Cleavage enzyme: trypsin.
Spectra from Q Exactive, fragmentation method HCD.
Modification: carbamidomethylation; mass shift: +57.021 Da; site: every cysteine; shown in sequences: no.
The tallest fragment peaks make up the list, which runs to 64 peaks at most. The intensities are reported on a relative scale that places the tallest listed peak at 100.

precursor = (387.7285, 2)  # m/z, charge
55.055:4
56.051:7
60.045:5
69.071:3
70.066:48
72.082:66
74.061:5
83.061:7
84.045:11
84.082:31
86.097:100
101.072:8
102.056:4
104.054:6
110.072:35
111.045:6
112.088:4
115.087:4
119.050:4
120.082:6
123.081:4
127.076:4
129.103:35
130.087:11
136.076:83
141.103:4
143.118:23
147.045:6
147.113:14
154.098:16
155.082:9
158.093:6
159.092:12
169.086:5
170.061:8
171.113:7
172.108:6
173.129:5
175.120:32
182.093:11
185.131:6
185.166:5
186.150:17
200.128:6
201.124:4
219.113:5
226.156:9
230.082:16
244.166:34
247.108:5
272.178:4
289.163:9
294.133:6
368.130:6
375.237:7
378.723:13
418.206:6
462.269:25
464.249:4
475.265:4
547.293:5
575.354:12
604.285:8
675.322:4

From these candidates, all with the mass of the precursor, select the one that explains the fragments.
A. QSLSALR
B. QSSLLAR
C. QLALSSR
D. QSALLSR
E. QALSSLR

Option E.

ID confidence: near certain
What each peak is: 60.045 [immonium S] | 84.045 [immonium Q-17] | 86.097 [immonium L/I] | 101.072 [a1] | 112.088 [immonium R-17] | 158.093 [y1-17] | 172.108 [a2] | 175.120 [y1] | 182.093 [b2-18] | 375.237 [y3] | 378.723 [precursor-18^2] | 462.269 [y4] | 575.354 [y5]